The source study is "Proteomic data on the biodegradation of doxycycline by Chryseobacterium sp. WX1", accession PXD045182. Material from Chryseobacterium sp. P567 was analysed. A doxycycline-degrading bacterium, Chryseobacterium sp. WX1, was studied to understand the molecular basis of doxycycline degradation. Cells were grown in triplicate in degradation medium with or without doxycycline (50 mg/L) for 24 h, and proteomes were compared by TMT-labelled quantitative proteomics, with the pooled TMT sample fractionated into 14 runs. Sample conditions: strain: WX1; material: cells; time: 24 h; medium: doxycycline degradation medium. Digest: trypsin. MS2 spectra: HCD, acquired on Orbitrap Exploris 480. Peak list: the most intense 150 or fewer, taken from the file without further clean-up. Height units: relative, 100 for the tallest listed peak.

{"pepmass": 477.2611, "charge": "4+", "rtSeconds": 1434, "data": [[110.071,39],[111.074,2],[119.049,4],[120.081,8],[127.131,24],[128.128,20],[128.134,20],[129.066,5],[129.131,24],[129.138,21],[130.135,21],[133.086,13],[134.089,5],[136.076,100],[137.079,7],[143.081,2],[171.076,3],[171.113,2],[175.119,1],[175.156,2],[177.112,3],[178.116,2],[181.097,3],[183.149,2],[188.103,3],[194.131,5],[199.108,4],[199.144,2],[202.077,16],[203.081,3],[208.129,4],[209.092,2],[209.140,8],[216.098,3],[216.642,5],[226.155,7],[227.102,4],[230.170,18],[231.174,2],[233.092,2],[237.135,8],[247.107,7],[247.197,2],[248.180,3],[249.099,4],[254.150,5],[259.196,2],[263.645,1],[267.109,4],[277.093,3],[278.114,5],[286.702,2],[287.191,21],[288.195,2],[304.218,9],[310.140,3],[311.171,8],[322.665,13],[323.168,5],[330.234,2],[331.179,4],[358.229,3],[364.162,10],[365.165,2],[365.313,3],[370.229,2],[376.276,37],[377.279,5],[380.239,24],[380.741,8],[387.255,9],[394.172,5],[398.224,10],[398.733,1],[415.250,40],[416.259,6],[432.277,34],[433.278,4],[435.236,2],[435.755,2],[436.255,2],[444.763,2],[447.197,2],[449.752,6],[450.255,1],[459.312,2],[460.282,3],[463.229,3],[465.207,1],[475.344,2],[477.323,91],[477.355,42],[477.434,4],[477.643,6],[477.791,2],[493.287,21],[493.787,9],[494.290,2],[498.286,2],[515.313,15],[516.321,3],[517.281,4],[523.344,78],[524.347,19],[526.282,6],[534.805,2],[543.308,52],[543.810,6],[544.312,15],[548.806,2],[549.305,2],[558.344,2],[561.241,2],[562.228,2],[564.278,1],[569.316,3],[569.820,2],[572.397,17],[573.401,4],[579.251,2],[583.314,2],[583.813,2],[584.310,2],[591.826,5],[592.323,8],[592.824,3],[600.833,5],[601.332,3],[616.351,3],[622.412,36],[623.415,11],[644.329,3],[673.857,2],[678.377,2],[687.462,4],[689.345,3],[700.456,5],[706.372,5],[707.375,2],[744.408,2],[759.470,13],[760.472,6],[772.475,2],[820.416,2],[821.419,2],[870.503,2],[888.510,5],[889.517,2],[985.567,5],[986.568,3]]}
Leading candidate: (+229.16)-GQQYNTPEHVFK(+229.16) (very high, 99%)
PTMs: a TMT 6/10/11-plex tag on the N-terminus and a TMT 6/10/11-plex tag on K12; Molecular formula: C81[13C]8H134N20[15N]2O24; Monoisotopic mass: 1905.0150 Da; Error: +0.1 ppm; Share of listed intensity explained: 66%; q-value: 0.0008; Residues the ladder does not order: none
Assignments: [(110.071, "imm. H"), (111.074, "imm. H+i"), (120.081, "imm. F"), (127.131, "reporter"), (128.128, "reporter"), (128.134, "reporter"), (129.131, "reporter"), (129.138, "reporter"), (130.135, "reporter"), (136.076, "imm. Y"), (137.079, "imm. Y+i"), (171.113, "int. TP-CO"), (181.097, "int. TP-H2O"), (188.103, "int. NT-CO"), (199.108, "int. TP"), (209.092, "int. PE-H2O"), (209.140, "int. HV-CO"), (216.098, "int. NT"), (227.102, "int. PE"), (230.170, "whole tag"), (231.174, "whole tag+i"), (237.135, "int. HV"), (249.099, "int. EH-H2O"), (259.196, "a1"), (267.109, "int. EH"), (278.114, "int. YN"), (287.191, "b1"), (288.195, "b1+i"), (364.162, "int. PEH"), (365.165, "int. PEH+i"), (376.276, "y1"), (377.279, "y1+i"), (380.239, "y4(2+)"), (380.741, "y4(2+)+i"), (387.255, "a2"), (398.224, "b2-NH3"), (415.250, "b2"), (435.755, "y5-H2O(2+)"), (436.255, "y5-H2O(2+)+i"), (444.763, "y5(2+)"), (463.229, "int. PEHV"), (465.207, "int. TPEH"), (493.287, "y6(2+)"), (493.787, "y6(2+)+i"), (494.290, "y6(2+)+2i"), (515.313, "a3"), (516.321, "a3+i"), (523.344, "y2"), (524.347, "y2+i"), (526.282, "b3-NH3"), (534.805, "y7-H2O(2+)"), (543.308, "b3"), (544.312, "b3+i"), (591.826, "y8-H2O(2+)"), (592.323, "y8-NH3(2+)"), (592.824, "y8-NH3(2+)+i"), (600.833, "y8(2+)"), (601.332, "y8(2+)+i"), (622.412, "y3"), (623.415, "y3+i"), (673.857, "y9-NH3(2+)"), (678.377, "a4"), (689.345, "b4-NH3"), (706.372, "b4"), (707.375, "b4+i"), (759.470, "y4"), (760.472, "y4+i"), (820.416, "b5"), (821.419, "b5+i"), (870.503, "y5-H2O"), (888.510, "y5"), (889.517, "y5+i"), (985.567, "y6"), (986.568, "y6+i")]